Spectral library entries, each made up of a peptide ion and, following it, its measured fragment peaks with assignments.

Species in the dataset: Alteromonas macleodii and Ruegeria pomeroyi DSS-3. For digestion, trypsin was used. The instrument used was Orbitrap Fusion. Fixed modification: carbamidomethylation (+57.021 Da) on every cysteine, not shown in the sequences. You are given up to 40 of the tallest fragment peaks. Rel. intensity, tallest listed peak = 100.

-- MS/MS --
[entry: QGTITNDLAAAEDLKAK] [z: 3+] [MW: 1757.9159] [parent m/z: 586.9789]
|| mz || INTENSITY || label ||
|| 187.144 || 23 ||  ||
|| 201.123 || 13 || y2-NH3 ||
|| 216.098 || 14 || internal TN ||
|| 218.150 || 24 || y2 ||
|| 230.077 || 24 || internal ND ||
|| 269.124 || 19 || b3-H2O ||
|| 270.107 || 12 || b3-NH3 ||
|| 287.134 || 12 || b3 ||
|| 314.097 || 12 ||  ||
|| 316.113 || 29 || internal AED ||
|| 331.124 || 60 || internal TND ||
|| 337.186 || 42 ||  ||
|| 343.160 || 17 || internal NDL ||
|| 346.245 || 33 || y3 ||
|| 355.197 || 28 ||  ||
|| 356.666 || 12 ||  ||
|| 382.208 || 22 || b4-H2O ||
|| 387.150 || 16 || internal AAED ||
|| 387.720 || 12 || y7++ ||
|| 423.240 || 14 || y8++ ||
|| 444.209 || 13 || internal ITND ||
|| 459.328 || 36 || y4 ||
|| 466.231 || 14 ||  ||
|| 484.241 || 16 || b5-NH3 ||
|| 500.234 || 13 ||  ||
|| 574.355 || 32 || y5 ||
|| 628.330 || 14 ||  ||
|| 680.359 || 13 || y13++ ||
|| 695.300 || 15 ||  ||
|| 699.366 || 18 ||  ||
|| 703.397 || 44 || y6 ||
|| 712.325 || 91 || b7-H2O ||
|| 730.335 || 54 || b7 ||
|| 770.403 || 13 ||  ||
|| 774.435 || 75 || y7 ||
|| 825.409 || 26 || b8-H2O ||
|| 845.471 || 100 || y8 ||
|| 896.447 || 18 || b9-H2O ||
|| 916.509 || 95 || y9 ||
|| 1029.593 || 14 || y10 ||
Probability correct: 99%